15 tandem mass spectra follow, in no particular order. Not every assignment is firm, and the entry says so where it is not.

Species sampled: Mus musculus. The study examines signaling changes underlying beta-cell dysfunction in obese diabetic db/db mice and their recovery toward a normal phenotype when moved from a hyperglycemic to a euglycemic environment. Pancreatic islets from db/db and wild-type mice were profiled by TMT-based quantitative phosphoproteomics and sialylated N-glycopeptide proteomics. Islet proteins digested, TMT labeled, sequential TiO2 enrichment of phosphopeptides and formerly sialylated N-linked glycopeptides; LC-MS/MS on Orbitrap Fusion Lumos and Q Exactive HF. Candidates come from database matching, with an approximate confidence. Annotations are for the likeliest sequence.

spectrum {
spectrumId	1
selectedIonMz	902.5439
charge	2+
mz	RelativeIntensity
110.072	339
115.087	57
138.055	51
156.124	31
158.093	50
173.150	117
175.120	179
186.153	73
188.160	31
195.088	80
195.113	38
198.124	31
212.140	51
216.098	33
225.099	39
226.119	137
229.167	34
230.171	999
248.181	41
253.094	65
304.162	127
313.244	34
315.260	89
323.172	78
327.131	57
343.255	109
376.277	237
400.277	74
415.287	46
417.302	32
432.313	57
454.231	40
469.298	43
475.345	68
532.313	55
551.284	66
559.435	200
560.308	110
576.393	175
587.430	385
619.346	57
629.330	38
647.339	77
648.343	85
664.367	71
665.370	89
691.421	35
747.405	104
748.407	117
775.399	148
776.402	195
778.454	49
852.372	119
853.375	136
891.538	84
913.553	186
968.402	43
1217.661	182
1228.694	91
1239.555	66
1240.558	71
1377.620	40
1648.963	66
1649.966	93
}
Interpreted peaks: 376.277: y1 +K(tmt) | 475.345: y2 +V | 576.393: y3 +T | 691.421: y4 +D | 778.454: y5 +S | 891.538: y6 +L | 1217.661: y9 +PNN(deam) | 587.430: b1 +(tmt)-K(tmt) | 913.553: b4 +PNN(deam) | 1228.694: b7 +LSD | 665.370: b8^2+ +T | 559.435: a1 | 327.131: int PNN(deam) | 230.171: whole tag
Best candidate: (tmt)-K(tmt)PNN(deam)LSDTVK(tmt) (65%); else (tmt)-K(tmt)PN(deam)NLSDTVK(tmt) (35%)
Source protein: CMP-N-acetylneuraminate-beta-galactosamide-alpha-2,3-sialyltransferase 1 (St3gal1, P54751)
Organism: Mus musculus
Neutral mass: 1803.073 Da

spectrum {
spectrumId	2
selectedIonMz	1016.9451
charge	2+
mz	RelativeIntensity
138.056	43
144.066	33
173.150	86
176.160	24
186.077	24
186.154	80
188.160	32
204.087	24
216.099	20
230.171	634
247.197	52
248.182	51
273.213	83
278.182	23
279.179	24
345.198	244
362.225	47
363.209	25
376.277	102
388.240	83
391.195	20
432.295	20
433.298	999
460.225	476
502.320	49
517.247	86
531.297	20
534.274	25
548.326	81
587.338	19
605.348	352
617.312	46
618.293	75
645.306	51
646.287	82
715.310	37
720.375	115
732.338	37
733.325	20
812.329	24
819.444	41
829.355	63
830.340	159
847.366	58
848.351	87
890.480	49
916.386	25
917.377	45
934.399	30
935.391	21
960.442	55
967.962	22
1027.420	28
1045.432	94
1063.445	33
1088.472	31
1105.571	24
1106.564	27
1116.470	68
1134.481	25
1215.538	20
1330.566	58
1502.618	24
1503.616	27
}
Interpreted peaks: 376.277: y1 +K(tmt) | 433.298: y2 +G | 548.326: y3 +D | 605.348: y4 +G | 720.375: y5 +D | 819.444: y6 +V | 890.480: y7 +A | 345.198: b1 +(tmt)-D | 460.225: b2 +D | 517.247: b3 +G | 646.287: b4 +Q(deam) | 733.325: b5 +S | 848.351: b6 +D | 531.297: y3-NH3 | 587.338: y4-H2O | 715.310: b5-H2O | 830.340: b6-H2O | 917.377: b7-H3PO4 | 1045.432: b8-H3PO4 | 1116.470: b9-H3PO4 | 1215.538: b10-H3PO4 | 1330.566: b11-H3PO4 | 1502.618: b13-H3PO4 | 618.293: a4 | 967.962: prec-H3PO4^2+ | 230.171: whole tag | 1503.616: b13-H3PO4 isotope
Best candidate: (tmt)-DDGQ(deam)SDS(ph)QAVDGDGK(tmt) (85%); else (tmt)-DDGQ(deam)S(ph)DSQAVDGDGK(tmt) (10%)
Error: +4.0 ppm
Source protein: Chromogranin-A (Chga, P26339)
Organism: Mus musculus
Neutral mass: 2031.876 Da

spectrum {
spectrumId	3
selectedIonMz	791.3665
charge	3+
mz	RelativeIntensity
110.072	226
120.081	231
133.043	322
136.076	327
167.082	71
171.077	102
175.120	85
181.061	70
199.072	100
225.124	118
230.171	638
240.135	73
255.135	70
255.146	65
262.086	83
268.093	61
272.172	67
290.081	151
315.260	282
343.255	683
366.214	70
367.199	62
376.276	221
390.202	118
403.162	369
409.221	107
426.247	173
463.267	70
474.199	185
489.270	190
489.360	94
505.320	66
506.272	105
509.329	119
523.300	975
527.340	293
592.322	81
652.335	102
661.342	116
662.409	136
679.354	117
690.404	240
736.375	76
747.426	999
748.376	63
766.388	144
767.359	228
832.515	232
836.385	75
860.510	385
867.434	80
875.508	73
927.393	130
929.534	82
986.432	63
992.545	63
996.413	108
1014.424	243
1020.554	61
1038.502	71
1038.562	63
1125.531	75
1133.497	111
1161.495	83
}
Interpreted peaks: 175.120: y1 +R | 272.172: y2 +P | 426.247: y4 +PG | 523.300: y5 +P | 343.255: b1 +(tmt)-L | 527.340: b3 +PS | 690.404: b4 +Y | 747.426: b5 +G | 860.510: b6 +L | 255.146: y2-NH3 | 409.221: y4-NH3 | 506.272: y5-NH3 | 592.322: y6-H3PO4 | 679.354: y7-H3PO4 | 766.388: y8-H3PO4 | 867.434: y9-H3PO4 | 474.199: y9-H2O^2+ | 1038.502: y11-H3PO4 | 1125.531: y12-H3PO4 | 509.329: b3-H2O | 315.260: a1 | 662.409: a4 | 832.515: a6 | 262.086: int C(cam)E-CO | 290.081: int C(cam)E | 403.162: int LC(cam)E | 133.043: C(cam) immonium | 136.076: Y immonium | 230.171: whole tag
Best candidate: (tmt)-LPSYGLC(cam)ESGNTSSS(ph)PPGPR (90%); else (tmt)-LPSYGLC(cam)ESGNTSS(ph)SPPGPR (5%)
Error: +2.5 ppm
Source protein: Calcium-binding and coiled-coil domain-containing protein 1 (Calcoco1, Q8CGU1)
Organism: Mus musculus
Neutral mass: 2371.078 Da

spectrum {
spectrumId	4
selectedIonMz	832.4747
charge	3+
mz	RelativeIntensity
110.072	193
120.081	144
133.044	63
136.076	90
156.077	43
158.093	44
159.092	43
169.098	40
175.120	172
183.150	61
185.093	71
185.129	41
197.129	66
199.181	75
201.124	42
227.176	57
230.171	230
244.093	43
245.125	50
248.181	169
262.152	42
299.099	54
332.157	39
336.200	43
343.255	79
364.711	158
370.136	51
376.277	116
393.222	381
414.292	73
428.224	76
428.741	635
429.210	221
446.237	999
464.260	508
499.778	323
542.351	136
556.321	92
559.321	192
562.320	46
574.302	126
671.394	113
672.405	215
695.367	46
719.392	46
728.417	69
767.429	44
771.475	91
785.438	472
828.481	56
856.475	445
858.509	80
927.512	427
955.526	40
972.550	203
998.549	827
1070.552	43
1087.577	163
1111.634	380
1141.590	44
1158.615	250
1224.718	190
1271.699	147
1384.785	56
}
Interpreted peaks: 175.120: y1 +R | 262.152: y2 +S | 446.237: y4 +PS | 559.321: y5 +I | 672.405: y6 +L | 771.475: y7 +V | 858.509: y8 +S | 972.550: y9 +N | 1087.577: y10 +N(deam) | 1158.615: y11 +A | 1271.699: y12 +I | 1384.785: y13 +L | 343.255: b1 +(tmt)-I | 414.292: b2 +A | 542.351: b3 +Q | 671.394: b4 +E | 728.417: b5 +G | 785.438: b6 +G | 856.475: b7 +A | 927.512: b8 +A | 998.549: b9 +A | 1111.634: b10 +L | 1224.718: b11 +L | 158.093: y1-NH3 | 245.125: y2-NH3 | 332.157: y3-NH3 | 428.224: y4-H2O | 429.210: y4-NH3 | 955.526: y9-NH3 | 1070.552: y10-NH3 | 1141.590: y11-NH3 | 767.429: b6-H2O | 828.481: a7 | 185.093: int PS | 185.129: int AL | 199.181: int LL-CO | 227.176: int LL | 244.093: int EGG | 230.171: whole tag
Best candidate: (tmt)-IAQEGGAAALLIAN(deam)NSVLIPSSR (95%)
Error: +2.6 ppm
Source protein: Signal peptide peptidase-like 2A (Sppl2a, Q9JJF9)
Organism: Mus musculus
Neutral mass: 2494.402 Da

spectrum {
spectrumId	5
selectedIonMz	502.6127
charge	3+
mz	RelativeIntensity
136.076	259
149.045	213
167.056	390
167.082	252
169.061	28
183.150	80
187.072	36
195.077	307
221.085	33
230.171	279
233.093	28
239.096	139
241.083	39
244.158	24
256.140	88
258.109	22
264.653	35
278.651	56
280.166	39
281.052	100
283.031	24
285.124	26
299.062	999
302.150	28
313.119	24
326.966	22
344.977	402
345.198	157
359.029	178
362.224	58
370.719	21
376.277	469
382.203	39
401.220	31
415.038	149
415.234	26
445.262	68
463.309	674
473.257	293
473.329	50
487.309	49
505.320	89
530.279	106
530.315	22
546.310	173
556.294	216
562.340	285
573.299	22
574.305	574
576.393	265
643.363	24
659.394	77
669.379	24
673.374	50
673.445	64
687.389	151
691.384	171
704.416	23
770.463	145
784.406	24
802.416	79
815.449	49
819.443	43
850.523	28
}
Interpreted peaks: 376.277: y1 +K(tmt) | 505.320: y2 +E | 562.340: y3 +G | 691.384: y4 +E | 819.443: y5 +Q | 345.198: b1 +(tmt)-N(deam) | 473.257: b2 +Q | 574.305: b3 +T | 687.389: b4 +L | 815.449: b5 +Q | 487.309: y2-H2O | 244.158: y2-H2O^2+ | 673.374: y4-H2O | 802.416: y5-NH3 | 401.220: y5-H2O^2+ | 556.294: b3-H2O | 669.379: b4-H2O | 445.262: a2 | 546.310: a3 | 659.394: a4 | 230.171: whole tag
Best candidate: (tmt)-N(deam)QTLQEGEK(tmt) (98%)
Error: +1.6 ppm
Source protein: Vitamin K-dependent gamma-carboxylase (Ggcx, Q9QYC7)
Organism: Mus musculus
Neutral mass: 1504.816 Da

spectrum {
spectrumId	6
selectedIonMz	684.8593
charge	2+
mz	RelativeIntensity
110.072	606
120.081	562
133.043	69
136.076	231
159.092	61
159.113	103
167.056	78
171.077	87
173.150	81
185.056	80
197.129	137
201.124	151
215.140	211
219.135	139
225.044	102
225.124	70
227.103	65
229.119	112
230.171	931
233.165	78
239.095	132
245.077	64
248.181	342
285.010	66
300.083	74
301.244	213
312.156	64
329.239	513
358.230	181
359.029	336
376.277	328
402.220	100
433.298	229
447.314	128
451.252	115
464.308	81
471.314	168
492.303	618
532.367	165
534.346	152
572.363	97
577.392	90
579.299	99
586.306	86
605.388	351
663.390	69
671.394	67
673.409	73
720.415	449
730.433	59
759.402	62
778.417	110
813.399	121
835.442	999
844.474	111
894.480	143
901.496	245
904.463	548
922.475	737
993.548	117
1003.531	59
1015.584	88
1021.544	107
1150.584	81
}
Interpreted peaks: nothing assigned
Best candidate: unidentified
Neutral mass: 1367.704 Da

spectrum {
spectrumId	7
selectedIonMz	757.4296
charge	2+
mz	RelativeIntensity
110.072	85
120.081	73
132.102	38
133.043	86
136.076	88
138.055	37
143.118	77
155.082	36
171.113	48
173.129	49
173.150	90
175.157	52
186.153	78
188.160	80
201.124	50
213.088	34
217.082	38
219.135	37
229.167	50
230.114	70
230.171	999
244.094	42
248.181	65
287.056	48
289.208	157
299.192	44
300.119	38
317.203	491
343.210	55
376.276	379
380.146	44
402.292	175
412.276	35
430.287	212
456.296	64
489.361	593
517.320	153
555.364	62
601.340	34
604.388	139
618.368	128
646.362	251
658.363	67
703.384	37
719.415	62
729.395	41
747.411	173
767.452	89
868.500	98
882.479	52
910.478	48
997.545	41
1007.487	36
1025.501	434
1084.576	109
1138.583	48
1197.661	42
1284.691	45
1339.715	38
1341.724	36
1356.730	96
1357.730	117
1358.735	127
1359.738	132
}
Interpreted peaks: nothing assigned
Best candidate: no peptide assigned
Neutral mass: 1512.845 Da

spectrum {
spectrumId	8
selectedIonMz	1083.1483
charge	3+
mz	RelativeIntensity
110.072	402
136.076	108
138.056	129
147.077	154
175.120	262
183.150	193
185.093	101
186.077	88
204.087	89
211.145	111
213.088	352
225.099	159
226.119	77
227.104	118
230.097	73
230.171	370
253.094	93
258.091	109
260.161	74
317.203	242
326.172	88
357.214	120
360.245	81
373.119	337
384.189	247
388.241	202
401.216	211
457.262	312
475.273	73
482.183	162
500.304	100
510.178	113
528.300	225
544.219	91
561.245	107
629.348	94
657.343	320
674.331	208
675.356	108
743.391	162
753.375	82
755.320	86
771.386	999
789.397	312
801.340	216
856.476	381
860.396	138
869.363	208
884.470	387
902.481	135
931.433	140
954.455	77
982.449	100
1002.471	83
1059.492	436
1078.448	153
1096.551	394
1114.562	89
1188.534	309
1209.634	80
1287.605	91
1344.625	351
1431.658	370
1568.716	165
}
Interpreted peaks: 175.120: y1 +R | 401.216: y3 +PE | 561.245: y4 +C(cam) | 674.331: y5 +L | 860.396: y7 +GE | 931.433: y8 +A | 1002.471: y9 +A | 1059.492: y10 +G | 1188.534: y11 +E | 1287.605: y12 +V | 1344.625: y13 +G | 1431.658: y14 +S | 1568.716: y15 +H | 317.203: b1 +(tmt)-S | 388.241: b2 +A | 755.320: b5 +S(ph)AE | 869.363: b6 +N | 982.449: b7 +I | 384.189: y3-NH3 | 544.219: y4-NH3 | 457.262: b3-H3PO4 | 528.300: b4-H3PO4 | 657.343: b5-H3PO4 | 771.386: b6-H3PO4 | 884.470: b7-H3PO4 | 1096.551: b9-H3PO4 | 1209.634: b10-H3PO4 | 360.245: a2 | 954.455: a7 | 183.150: int IP-CO | 185.093: int PD-CO | 211.145: int IP | 213.088: int PD | 225.099: int HS | 227.104: int PE | 230.097: int PC(cam)-CO | 253.094: int DH | 258.091: int PC(cam) | 326.172: int IPD | 373.119: int PC(cam)D | 510.178: int PC(cam)DH | 110.072: H immonium | 230.171: whole tag
Best candidate: (tmt)-SAS(ph)AENIPDLPC(cam)DHSGVEGAAGELC(cam)PER (99%)
Error: +2.1 ppm
Source protein: Biotin--protein ligase (Hlcs, Q920N2)
Organism: Mus musculus
Neutral mass: 3246.423 Da

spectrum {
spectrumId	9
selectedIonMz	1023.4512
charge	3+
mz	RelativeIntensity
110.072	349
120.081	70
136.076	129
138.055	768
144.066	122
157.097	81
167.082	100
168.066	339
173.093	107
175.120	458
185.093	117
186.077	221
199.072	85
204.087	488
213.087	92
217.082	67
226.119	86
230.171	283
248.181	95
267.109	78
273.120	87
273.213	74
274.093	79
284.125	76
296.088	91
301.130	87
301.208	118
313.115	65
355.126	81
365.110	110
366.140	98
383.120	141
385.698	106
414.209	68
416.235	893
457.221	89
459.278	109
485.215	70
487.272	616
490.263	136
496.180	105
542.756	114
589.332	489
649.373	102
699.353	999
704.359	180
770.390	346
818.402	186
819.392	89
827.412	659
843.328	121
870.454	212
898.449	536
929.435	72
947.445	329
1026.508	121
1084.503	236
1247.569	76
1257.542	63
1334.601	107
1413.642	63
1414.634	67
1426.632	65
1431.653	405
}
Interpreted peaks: 175.120: y1 +R | 490.263: y4 +SLD | 589.332: y5 +V | 704.359: y6 +D | 818.402: y7 +N | 947.445: y8 +Q(deam) | 1084.503: y9 +H | 542.756: y9^2+ | 1247.569: y10 +Y | 1334.601: y11 +S | 1431.653: y12 +P | 301.208: b1 +(tmt)-A | 416.235: b2 +D | 487.272: b3 +A | 699.353: b5 +PD | 770.390: b6 +A | 827.412: b7 +G | 898.449: b8 +A | 1026.508: b9 +Q | 273.120: y2-NH3 | 929.435: y8-H2O | 1413.642: y12-H2O | 1414.634: y12-NH3 | 1426.632: b13-H3PO4 | 273.213: a1 | 459.278: a3 | 870.454: a8 | 157.097: int PS-CO | 167.082: int PS-H2O | 185.093: int PS | 199.072: int SE-H2O | 213.087: int PD | 217.082: int SE | 267.109: int HQ(deam) | 284.125: int DAP | 301.130: int YH | 485.215: int PSYH | 496.180: int HQ(deam)ND | 110.072: H immonium | 136.076: Y immonium | 230.171: whole tag | 819.392: y7 isotope
Best candidate: (tmt)-ADAPDAGAQS(ph)DSELPSYHQ(deam)NDVSLDR (55%); else (tmt)-ADAPDAGAQSDS(ph)ELPSYHQ(deam)NDVSLDR (30%); else (tmt)-ADAPDAGAQSDS(ph)ELPSYHQN(deam)DVSLDR (15%)
Source protein: Golgi-specific brefeldin A-resistance guanine nucleotide exchange factor 1 (Gbf1, Q6DFZ1)
Organism: Mus musculus
Neutral mass: 3067.332 Da

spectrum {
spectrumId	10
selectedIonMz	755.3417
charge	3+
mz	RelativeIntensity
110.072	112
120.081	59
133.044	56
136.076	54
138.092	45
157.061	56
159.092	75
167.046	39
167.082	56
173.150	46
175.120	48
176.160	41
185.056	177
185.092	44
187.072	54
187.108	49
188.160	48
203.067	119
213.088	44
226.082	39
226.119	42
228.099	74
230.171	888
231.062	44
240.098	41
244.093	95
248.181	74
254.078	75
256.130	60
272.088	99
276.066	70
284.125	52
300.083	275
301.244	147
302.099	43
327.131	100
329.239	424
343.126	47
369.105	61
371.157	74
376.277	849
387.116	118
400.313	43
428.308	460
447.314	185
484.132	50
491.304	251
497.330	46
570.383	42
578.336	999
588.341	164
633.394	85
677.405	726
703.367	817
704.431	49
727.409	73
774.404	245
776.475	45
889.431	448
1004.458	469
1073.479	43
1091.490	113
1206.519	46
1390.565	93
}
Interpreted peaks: 376.277: y1 +K(tmt) | 491.304: y2 +D | 578.336: y3 +S | 677.405: y4 +V | 776.475: y5 +V | 329.239: b1 +(tmt)-V | 428.308: b2 +V | 588.341: b3 +C(cam) | 703.367: b4 +D | 774.404: b5 +A | 889.431: b6 +D | 1004.458: b7 +D | 1091.490: b8 +S | 1206.519: b9 +D | 1073.479: b8-H2O | 1390.565: b11-H3PO4 | 301.244: a1 | 400.313: a2 | 185.056: int DS-H2O | 187.072: int DA | 187.108: int VS | 203.067: int DS | 231.062: int DD | 276.066: int C(cam)D | 302.099: int DAD | 133.044: C(cam) immonium | 230.171: whole tag
Best candidate: (tmt)-VVC(cam)DADDSDS(ph)DVVSDK(tmt) (95%)
Error: +2.8 ppm
Source protein: Protein IWS1 homolog (Iws1, Q8C1D8)
Organism: Mus musculus
Neutral mass: 2263.003 Da

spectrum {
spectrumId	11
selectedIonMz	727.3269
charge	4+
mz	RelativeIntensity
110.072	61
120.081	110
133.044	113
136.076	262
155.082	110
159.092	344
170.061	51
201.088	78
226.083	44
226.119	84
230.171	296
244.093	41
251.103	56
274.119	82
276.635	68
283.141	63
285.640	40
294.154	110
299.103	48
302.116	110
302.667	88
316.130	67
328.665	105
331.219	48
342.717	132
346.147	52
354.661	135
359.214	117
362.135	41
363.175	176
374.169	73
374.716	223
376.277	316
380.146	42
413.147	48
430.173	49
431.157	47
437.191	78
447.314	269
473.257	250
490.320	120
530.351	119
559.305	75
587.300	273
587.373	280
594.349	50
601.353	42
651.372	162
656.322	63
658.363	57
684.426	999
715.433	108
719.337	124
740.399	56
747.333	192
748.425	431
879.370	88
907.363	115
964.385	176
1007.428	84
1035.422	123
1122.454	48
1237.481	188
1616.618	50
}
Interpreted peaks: 376.277: y1 +K(tmt) | 447.314: y2 +A | 594.349: y3 +M(ox) | 651.372: y4 +G | 748.425: y5 +P | 374.716: y5^2+ | 359.214: b1 +(tmt)-E | 473.257: b2 +N | 587.300: b3 +N | 747.333: b4 +C(cam) | 907.363: b5 +C(cam) | 964.385: b6 +G | 1035.422: b7 +A | 1122.454: b8 +S | 1237.481: b9 +N(deam) | 1616.618: b12 +YTD | 530.351: y3-CH4SO | 587.373: y4-CH4SO | 684.426: y5-CH4SO | 342.717: y5-CH4SO^2+ | 331.219: a1 | 559.305: a3 | 719.337: a4 | 879.370: a5 | 1007.428: a7 | 155.082: int PG | 226.083: int EN-H2O | 244.093: int EN | 274.119: int DW-CO | 302.116: int DW | 316.130: int WE | 362.135: int N(deam)YT-H2O | 380.146: int N(deam)YT | 413.147: int DWE-H2O | 430.173: int WEN | 431.157: int DWE | 133.044: C(cam) immonium | 136.076: Y immonium | 159.092: W immonium | 230.171: whole tag
Best candidate: (tmt)-ENNC(cam)C(cam)GASN(deam)YTDWENIPGM(ox)AK(tmt) (75%); else (tmt)-ENNC(cam)C(cam)GASNYTDWEN(deam)IPGM(ox)AK(tmt) (10%)
Source protein: CD63 antigen (Cd63, P41731)
Organism: Mus musculus
Neutral mass: 2905.278 Da

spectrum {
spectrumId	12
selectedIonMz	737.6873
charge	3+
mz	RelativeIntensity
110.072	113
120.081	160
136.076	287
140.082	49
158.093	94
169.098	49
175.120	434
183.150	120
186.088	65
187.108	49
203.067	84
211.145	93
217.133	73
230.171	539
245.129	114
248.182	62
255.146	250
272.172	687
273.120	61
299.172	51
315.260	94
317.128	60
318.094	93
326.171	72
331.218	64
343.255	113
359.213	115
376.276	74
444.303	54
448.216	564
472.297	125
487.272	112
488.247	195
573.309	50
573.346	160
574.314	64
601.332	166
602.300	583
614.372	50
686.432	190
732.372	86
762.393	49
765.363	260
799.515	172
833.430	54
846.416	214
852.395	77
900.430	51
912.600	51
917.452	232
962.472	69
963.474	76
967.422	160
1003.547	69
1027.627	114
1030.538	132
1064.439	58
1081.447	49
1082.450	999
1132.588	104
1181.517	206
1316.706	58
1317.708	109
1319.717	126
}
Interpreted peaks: 175.120: y1 +R | 272.172: y2 +P | 488.247: y4 +SE | 601.332: y5 +I | 732.372: y6 +M | 846.416: y7 +N | 917.452: y8 +A | 1030.538: y9 +L | 359.213: b1 +(tmt)-E | 487.272: b2 +Q | 602.300: b3 +N(deam) | 765.363: b4 +Y | 852.395: b5 +S | 967.422: b6 +D | 1082.450: b7 +D | 1181.517: b8 +V | 158.093: y1-NH3 | 255.146: y2-NH3 | 900.430: y8-NH3 | 1064.439: b7-H2O | 331.218: a1 | 186.088: int AN | 203.067: int SD | 217.133: int MI-CO | 245.129: int MI | 299.172: int LAN | 317.128: int ANM | 318.094: int SDD | 136.076: Y immonium | 230.171: whole tag
Best candidate: (tmt)-EQN(deam)YSDDVLANMISEPR (95%)
Error: +1.7 ppm
Source protein: Amyloid-beta precursor protein (App, P12023)
Organism: Mus musculus
Neutral mass: 2210.040 Da

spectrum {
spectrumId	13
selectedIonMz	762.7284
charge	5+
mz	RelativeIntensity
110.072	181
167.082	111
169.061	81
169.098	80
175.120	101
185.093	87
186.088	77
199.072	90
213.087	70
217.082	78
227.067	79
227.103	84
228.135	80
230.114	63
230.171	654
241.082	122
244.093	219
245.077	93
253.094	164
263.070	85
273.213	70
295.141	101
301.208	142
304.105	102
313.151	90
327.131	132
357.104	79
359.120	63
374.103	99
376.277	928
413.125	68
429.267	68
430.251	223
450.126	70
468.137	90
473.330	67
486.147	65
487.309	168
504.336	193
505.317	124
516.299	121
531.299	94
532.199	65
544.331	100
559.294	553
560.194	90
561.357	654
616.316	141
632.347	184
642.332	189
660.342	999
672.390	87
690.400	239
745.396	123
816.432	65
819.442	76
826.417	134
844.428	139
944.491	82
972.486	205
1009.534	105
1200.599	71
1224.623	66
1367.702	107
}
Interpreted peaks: nothing assigned
Best candidate: not identified
Neutral mass: 3808.606 Da

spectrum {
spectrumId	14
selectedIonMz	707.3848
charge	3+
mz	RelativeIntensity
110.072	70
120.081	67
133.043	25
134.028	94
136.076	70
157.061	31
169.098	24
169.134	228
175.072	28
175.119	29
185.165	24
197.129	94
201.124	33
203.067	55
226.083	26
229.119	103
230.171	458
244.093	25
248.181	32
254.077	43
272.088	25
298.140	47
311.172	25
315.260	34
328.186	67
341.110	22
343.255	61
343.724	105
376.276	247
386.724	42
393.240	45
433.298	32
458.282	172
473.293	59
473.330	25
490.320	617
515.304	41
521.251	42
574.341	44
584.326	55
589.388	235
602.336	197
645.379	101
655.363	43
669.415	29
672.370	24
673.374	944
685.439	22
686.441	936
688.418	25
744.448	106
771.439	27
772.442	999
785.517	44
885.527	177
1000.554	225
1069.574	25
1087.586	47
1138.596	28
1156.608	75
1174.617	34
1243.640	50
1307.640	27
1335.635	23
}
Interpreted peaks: 376.276: y1 +K(tmt) | 490.320: y2 +N | 589.388: y3 +V | 686.441: y4 +P | 343.724: y4^2+ | 785.517: y5 +V | 343.255: b1 +(tmt)-I | 458.282: b2 +N(deam) | 515.304: b3 +G | 602.336: b4 +S | 673.374: b5 +A | 772.442: b6 +V | 885.527: b7 +I | 1000.554: b8 +D | 1087.586: b9 +S | 1174.617: b10 +S | 473.293: y2-NH3 | 669.415: y4-NH3 | 584.326: b4-H2O | 655.363: b5-H2O | 1069.574: b9-H2O | 1156.608: b10-H2O | 315.260: a1 | 574.341: a4 | 645.379: a5 | 744.448: a6 | 157.061: int SS-H2O | 169.134: int VP-CO | 175.072: int SS | 197.129: int VP | 201.124: int ID-CO | 203.067: int DS | 229.119: int ID | 311.172: int PVN | 328.186: int VID | 133.043: C(cam) immonium | 230.171: whole tag
Best candidate: (tmt)-IN(deam)GSAVIDSSC(cam)VPVNK(tmt) as its M+1 isotope (90%)
Source protein: Proton myo-inositol cotransporter (Slc2a13, Q3UHK1)
Organism: Mus musculus
Neutral mass: 2119.133 Da (M+1 peak)

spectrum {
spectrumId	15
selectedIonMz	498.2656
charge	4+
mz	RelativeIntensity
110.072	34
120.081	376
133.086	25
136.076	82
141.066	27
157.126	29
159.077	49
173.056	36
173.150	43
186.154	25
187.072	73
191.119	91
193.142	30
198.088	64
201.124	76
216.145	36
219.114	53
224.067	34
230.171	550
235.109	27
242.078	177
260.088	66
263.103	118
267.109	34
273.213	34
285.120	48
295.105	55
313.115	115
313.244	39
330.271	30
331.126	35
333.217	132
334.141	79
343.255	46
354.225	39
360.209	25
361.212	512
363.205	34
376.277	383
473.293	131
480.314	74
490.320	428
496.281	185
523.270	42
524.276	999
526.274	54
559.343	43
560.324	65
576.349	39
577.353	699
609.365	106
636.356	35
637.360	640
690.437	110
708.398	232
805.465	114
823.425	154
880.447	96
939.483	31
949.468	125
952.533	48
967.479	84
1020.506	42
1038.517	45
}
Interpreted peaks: nothing assigned
Best candidate: no reliable match
Neutral mass: 1989.033 Da